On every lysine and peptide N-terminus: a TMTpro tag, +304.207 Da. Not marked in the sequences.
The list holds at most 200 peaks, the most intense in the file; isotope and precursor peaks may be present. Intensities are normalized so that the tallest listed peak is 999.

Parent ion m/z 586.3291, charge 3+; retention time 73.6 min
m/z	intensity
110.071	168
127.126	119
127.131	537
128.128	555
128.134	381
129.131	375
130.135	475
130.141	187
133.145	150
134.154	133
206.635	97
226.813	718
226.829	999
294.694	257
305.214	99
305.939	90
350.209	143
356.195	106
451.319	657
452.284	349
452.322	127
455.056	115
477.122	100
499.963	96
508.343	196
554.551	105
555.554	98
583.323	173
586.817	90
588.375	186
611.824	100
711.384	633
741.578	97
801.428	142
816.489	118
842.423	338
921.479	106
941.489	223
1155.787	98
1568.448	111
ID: FMQMVVEHK
Estimated confidence: confident, 99%
Mass error: -0.4 ppm
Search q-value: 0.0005
Fragment matches:
451.319  y1
588.375  y2
294.694  y2(2+)
816.489  y4
452.284  b1
583.323  b2
711.384  b3
842.423  b4
941.489  b5
350.209  y3-H2O(2+)
110.071  imm. H
305.214  cleaved tag
127.126  reporter
127.131  reporter
128.128  reporter
128.134  reporter
129.131  reporter
130.135  reporter
130.141  reporter
133.145  reporter
134.154  reporter
452.322  y1 M+1

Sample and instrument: The sample was digested using trypsin. Measurements were performed with Orbitrap Fusion Lumos as the instrument.